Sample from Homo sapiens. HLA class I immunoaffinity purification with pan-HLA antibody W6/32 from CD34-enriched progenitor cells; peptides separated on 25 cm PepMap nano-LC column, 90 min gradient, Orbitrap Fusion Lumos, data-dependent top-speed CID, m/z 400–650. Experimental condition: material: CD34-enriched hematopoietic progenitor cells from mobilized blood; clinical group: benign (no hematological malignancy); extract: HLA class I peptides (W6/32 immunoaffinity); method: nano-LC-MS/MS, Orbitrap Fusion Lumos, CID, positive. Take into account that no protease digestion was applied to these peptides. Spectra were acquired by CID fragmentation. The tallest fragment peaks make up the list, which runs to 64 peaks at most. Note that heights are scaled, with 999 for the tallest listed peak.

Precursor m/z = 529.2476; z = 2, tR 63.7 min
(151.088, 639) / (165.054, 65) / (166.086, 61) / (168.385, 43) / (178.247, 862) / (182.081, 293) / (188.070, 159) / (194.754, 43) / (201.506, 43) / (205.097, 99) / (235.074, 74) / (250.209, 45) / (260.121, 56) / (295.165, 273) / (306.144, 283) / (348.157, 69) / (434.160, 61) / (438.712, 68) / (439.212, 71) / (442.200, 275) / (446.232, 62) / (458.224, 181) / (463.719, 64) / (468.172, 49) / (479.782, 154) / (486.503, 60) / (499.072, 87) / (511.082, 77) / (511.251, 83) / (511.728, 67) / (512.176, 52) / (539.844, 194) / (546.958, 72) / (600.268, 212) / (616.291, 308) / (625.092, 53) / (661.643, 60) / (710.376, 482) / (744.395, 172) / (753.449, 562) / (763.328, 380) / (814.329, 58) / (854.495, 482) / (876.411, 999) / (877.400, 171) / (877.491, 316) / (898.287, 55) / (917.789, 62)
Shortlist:
* QSEIASM[Oxidation]LY, 0.99
Elemental formula: C45H72N10O17S; Calculated mass: 1056.4798 Da; Protein: KN motif and ankyrin repeat domain-containing protein 2 (KANK2, Q63ZY3); Position in protein: 818-826; Taxon: Homo sapiens; Measured neutral mass: 1056.481 Da; Residues whose order the peaks leave open: Q1-I4, A5-S6
Annotated peaks: 182.081 is y1+, 295.165 is y2+, 348.157 is SM[Oxidation]L internal, 442.200 is y3+, 458.224 is b4+, 511.251 is b5-H2O+, 600.268 is y5+, 616.291 is b6+, 763.328 is b7+, 876.411 is b8+